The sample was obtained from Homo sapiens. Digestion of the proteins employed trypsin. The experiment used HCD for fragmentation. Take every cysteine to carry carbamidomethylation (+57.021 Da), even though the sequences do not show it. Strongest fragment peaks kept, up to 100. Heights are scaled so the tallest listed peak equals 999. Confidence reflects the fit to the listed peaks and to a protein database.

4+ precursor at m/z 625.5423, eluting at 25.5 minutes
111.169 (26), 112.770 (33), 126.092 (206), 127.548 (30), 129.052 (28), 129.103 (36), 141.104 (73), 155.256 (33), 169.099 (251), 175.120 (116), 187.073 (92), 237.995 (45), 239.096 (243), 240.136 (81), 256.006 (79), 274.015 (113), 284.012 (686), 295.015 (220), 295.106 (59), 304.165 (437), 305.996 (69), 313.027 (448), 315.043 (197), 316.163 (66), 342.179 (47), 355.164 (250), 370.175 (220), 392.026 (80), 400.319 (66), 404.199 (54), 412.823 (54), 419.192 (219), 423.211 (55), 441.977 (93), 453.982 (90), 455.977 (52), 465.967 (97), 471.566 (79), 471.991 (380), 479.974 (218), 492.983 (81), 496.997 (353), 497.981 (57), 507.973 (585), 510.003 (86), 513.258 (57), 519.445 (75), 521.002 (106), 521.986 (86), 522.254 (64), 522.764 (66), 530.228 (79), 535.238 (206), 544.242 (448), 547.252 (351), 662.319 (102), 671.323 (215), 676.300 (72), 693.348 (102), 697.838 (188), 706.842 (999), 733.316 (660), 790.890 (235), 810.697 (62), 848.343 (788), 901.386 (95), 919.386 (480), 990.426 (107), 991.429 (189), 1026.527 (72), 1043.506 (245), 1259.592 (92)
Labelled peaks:
175.120: y1
304.165: y2
419.192: y3
547.252: y4
676.300: y5
733.316: y6
848.343: y7
919.386: y8
990.426: y9
544.242: y10++
1043.506: b9
522.254: b9++
671.323: b13++
706.842: b14++
471.566: b14+++
790.890: b16++
530.228: y4-NH3
901.386: y8-H2O
535.238: y10-H2O++
513.258: b9-H2O++
662.319: b13-H2O++
697.838: b14-H2O++
141.104: internal AP-CO
169.099: internal AP
187.073: internal GE
240.136: internal APA
355.164: internal PAAD
370.175: internal PSGGA
First choice: [Acetyl]-DKDKEAGEKPSGGAPAADGEQDER - probable
Modified residues: acetylation on the N-terminus | Elemental formula: C100H159N31O44 | Monoisotopic mass: 2498.1157 Da | Share of listed intensity explained: 55% | From protein: H2.0-like homeobox protein (HLX, Q14774)